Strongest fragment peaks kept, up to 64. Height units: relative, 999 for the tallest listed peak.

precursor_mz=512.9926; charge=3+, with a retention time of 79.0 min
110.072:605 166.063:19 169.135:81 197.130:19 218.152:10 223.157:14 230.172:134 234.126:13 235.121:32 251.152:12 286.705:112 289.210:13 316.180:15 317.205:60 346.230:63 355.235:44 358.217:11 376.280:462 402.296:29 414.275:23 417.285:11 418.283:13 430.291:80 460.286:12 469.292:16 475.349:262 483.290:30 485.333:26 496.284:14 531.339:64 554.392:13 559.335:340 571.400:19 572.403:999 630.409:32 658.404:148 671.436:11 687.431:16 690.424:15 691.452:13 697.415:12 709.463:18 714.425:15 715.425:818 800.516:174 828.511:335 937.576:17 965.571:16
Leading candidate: [+229.1629]-SLEVGLHPVK[+229.1629] [99%]
Formula: C65[13C]8H123N15[15N]2O18
Theoretical neutral mass: 1535.9441 Da
Share of listed intensity explained: 94%
Bond coverage: 9 of 9
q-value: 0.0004
Peak identities: [(572.403, "y3"), (715.425, "b5"), (110.072, "imm H"), (376.280, "y1"), (559.335, "b3"), (828.511, "b6"), (475.349, "y2"), (800.516, "a6"), (658.404, "b4"), (230.172, "whole tag"), (286.705, "y3 2+"), (169.135, "internal PV-CO"), (430.291, "b2"), (531.339, "a3"), (317.205, "b1"), (355.235, "y4 2+"), (630.409, "a4"), (235.121, "internal HP"), (483.290, "b7 2+"), (402.296, "a2"), (197.130, "internal PV"), (709.463, "y4"), (937.576, "a7"), (687.431, "a5"), (965.571, "b7"), (223.157, "internal LH-CO"), (554.392, "y3-H2O"), (691.452, "y4-H2O"), (289.210, "a1"), (251.152, "internal LH"), (697.415, "b5-H2O")]

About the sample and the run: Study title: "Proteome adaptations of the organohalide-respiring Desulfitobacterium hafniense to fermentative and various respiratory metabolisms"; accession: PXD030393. Source species: Desulfitobacterium hafniense DCB-2. Recorded for this sample: strain: DCB-2; material: cells; extract: OFF-Gel peptide fraction; fraction: 09. Proteolysis was carried out with trypsin. For these measurements the instrument was Orbitrap Fusion Lumos and fragmentation was done by HCD.